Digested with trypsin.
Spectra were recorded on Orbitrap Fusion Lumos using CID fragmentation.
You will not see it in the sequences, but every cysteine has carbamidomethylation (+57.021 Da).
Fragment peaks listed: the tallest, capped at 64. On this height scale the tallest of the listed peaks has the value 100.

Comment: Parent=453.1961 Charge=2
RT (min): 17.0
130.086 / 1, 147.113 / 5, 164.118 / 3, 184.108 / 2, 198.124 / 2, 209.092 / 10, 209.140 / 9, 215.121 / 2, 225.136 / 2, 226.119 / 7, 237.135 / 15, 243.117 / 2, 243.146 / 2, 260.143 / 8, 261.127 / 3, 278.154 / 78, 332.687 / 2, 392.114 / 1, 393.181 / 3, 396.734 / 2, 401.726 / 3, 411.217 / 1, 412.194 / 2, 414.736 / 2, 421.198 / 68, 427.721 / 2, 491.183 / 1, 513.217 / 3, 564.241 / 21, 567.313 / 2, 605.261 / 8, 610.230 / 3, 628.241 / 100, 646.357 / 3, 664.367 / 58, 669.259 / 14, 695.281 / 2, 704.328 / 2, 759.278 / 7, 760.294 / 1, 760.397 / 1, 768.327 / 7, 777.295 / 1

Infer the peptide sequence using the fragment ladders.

The precursor ion at m/z 453.1961 carries charge 2+, so its neutral mass is 904.378 Da.

y series read C-terminus first; origin at water plus a proton (19.018):
y1 147.113: +128.095 = K
y2 278.154: +131.041 = M
y3 393.181: +115.027 = D
y5 669.259: +276.078 = a mass that would fit E + M(+15.99)
y6 768.327: +99.068 = V
Difference between MH+ and the last y ion: 137.06 = H

The b ions, taken from the N-terminus, build up from a proton (1.007):
b2 237.135: +236.128 = a mass that would fit H + V
b4 513.217: +276.082 = a mass that would fit E + M(+15.99)
b5 628.241: +115.024 = D
b6 759.278: +131.037 = M
The last b ion falls 128.10 short of MH+ minus water, which corresponds to K

From these steps alone: HV<gap 276.082>DMK.

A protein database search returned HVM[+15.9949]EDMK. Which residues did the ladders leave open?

M[+15.9949]E accounts for the 276.082 gap (calc. 276.078).
Its calculated mass is 904.378 Da, and the precursor gives 904.378.

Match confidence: 0.99
Ion assignments: 130.086 y_1-NH3+, 147.113 y_1+, 209.140 a_2+, 237.135 b_2+, 260.143 y_2-H2O+, 261.127 y_2-NH3+, 278.154 y_2+, 392.114 int. M[+15.9949]ED, 393.181 y_3+, 421.198 precursor-CH4SO++, 491.183 int. VM[+15.9949]ED, 513.217 b_4+, 564.241 b_5-CH4SO+, 605.261 y_5-CH4SO+, 610.230 b_5-H2O+, 628.241 b_5+, 669.259 y_5+, 695.281 b_6-CH4SO+, 704.328 y_6-CH4SO+, 759.278 b_6+, 768.327 y_6+